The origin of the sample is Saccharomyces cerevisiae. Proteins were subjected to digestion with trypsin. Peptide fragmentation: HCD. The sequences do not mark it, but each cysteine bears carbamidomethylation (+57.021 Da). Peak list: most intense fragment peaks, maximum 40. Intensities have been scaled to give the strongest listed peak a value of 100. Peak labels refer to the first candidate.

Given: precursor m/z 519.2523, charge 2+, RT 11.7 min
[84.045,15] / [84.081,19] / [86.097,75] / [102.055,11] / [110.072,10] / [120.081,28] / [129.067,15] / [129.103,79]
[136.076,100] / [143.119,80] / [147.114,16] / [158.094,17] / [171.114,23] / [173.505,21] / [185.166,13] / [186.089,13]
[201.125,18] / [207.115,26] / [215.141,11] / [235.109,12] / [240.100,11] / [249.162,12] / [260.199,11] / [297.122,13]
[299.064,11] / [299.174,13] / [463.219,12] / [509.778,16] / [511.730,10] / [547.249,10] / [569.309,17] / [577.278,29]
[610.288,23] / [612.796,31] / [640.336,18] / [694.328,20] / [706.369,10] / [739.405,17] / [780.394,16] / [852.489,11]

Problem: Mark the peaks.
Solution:
y1 +K: 147.114
y4 +DSN: 463.219
y5 +F: 610.288
y7 +GL: 780.394
y1-18: 129.103
b2-18: 240.100
b3-18: 297.122
a1: 102.055
int QGL: 299.174
imm E-18: 84.045
imm K-17: 84.081
imm L/I: 86.097
imm F: 120.081

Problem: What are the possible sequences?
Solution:
1) EQGLFDSNK: high, 99%

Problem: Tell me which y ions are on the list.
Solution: y1, y4, y5 and y7.

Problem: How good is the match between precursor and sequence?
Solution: With a calculated m/z of 519.2485, the error comes to +7.2 ppm.

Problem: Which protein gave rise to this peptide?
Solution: Protein FMP16, mitochondrial (FMP16, Q12497), residues 44 to 52.